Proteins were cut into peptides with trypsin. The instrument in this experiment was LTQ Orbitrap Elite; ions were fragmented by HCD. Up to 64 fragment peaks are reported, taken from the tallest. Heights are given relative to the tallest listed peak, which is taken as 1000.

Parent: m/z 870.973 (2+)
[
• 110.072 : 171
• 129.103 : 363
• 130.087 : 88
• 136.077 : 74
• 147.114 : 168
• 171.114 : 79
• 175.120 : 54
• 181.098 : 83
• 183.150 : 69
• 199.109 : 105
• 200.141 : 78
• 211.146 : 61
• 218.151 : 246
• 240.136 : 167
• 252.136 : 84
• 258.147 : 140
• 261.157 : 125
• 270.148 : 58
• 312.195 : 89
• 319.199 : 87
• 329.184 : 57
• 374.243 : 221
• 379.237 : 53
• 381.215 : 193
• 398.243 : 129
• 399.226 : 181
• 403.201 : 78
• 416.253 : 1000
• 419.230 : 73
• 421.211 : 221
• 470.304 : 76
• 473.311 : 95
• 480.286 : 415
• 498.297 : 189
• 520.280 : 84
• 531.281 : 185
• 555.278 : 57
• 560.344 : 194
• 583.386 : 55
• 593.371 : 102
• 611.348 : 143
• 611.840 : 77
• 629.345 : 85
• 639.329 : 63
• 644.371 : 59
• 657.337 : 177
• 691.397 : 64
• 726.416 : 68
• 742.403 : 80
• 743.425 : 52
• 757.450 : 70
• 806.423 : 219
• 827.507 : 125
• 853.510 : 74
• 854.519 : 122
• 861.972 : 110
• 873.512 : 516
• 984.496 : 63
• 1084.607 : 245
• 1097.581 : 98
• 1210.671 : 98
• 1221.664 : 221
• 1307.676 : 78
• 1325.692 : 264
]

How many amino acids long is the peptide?
16 residues.

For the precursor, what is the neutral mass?
1739.931 Da, calculated as (m/z − 1.00728) × 2.

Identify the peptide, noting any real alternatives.
EKYVHGGNVLIDPTAK
ID confidence: very strong

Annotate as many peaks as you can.
110.072  Imm-H
129.103  y1-H2O
130.087  y1-NH3
136.077  Imm-Y
147.114  y1
171.114  int PT-CO
181.098  int PT-H2O
199.109  int PT
200.141  y2-H2O
218.151  y2
240.136  b2-H2O
252.136  int PTA-H2O
258.147  b2
270.148  int PTA
319.199  y3
398.243  y4-H2O
399.226  y4-NH3
403.201  b3-H2O
416.253  y4
421.211  b3
520.280  b4
531.281  y5
629.345  a5
639.329  b5-H2O
644.371  y6
657.337  b5
742.403  y14²⁺
757.450  y7
861.972  precursor-H2O²⁺
984.496  b9
1084.607  y11
1097.581  b10
1210.671  b11
1221.664  y12
1307.676  b12-H2O
1325.692  b12

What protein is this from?
Mannose-1-phosphate guanyltransferase (MPG1, O93827), residues 248 to 263.

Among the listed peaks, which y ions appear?
y1, y2, y3, y4, y5, y6, y7, y11, y12 and y14.

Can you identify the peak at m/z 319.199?
m/z 319.199 corresponds to y3, i.e. the last 3 residues (TAK), charge 1+.

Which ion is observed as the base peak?
Peak at m/z 416.253, assigned y4: the last 4 residues (PTAK), charge 1+.